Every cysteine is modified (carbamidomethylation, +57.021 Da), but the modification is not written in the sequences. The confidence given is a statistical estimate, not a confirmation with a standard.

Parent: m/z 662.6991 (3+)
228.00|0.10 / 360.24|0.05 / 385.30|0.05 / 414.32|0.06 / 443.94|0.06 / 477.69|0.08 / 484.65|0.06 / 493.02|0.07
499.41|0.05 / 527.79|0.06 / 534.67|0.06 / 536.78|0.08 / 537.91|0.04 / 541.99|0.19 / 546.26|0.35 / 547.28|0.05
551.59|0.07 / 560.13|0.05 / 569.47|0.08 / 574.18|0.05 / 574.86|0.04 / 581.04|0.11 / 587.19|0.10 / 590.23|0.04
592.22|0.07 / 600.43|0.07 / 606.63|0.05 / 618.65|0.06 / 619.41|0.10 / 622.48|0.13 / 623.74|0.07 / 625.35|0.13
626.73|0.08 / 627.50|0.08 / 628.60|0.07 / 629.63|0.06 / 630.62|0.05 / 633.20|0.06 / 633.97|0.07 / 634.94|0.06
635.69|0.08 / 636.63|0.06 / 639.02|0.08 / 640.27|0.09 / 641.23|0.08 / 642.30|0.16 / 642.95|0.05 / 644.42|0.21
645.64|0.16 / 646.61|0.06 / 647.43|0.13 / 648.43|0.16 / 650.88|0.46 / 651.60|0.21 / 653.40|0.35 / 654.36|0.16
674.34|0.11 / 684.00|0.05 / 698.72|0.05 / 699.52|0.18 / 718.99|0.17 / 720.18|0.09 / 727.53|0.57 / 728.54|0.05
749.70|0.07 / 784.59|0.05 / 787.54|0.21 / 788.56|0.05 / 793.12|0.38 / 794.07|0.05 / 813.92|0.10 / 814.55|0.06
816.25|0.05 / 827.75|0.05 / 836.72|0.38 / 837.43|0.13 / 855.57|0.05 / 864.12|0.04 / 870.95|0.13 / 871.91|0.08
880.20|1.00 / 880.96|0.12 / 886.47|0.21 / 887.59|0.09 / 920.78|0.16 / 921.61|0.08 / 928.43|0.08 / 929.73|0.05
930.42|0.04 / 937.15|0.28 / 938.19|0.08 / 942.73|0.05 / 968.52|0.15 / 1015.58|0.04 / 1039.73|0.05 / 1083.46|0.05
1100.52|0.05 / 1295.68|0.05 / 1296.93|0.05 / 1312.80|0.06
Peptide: LNSSMGPGRTVVIKGEVNK (firm, 99%)
Mods: none
Molecular formula: C84H148N26O27S
Theoretical neutral mass: 1985.0728 Da
Backbone bonds with an ion: 13 of 18
Observed mass: 1985.075 Da
Order not shown by the fragments: G8-V11, G15-E16, V17-N18
What each peak is: 228.00 [b2+] | 360.24 [y3+] | 541.99 [b11-H2O++] | 546.26 [y5+] | 547.28 [y5+ isotope] | 587.19 [y17+++] | 590.23 [b6+] | 600.43 [b12++] | 625.35 [y18+++] | 650.88 [y12++] | 674.34 [y6+] | 727.53 [y14++] | 787.54 [y7+] | 788.56 [y7+ isotope] | 793.12 [y15++] | 813.92 [b16++] | 836.72 [y16++] | 870.95 [y17-H2O++] | 880.20 [y17++] | 886.47 [y8+] | 887.59 [y8+ isotope] | 920.78 [b18++] | 937.15 [y18++] | 968.52 [y9-NH3+] | 1100.52 [b11+] | 1312.80 [b13+]

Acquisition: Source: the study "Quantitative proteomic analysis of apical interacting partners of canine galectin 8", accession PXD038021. Taxon: Canis lupus familiaris. The sample: treatment: GST-galectin 8 pull-down; extract: apical biotinylation and two-step affinity purification. The digest was prepared with trypsin. Tandem mass spectra were obtained on LTQ Orbitrap Elite by means of CID fragmentation. MS2 resolution: low (0.5 m/z tolerance).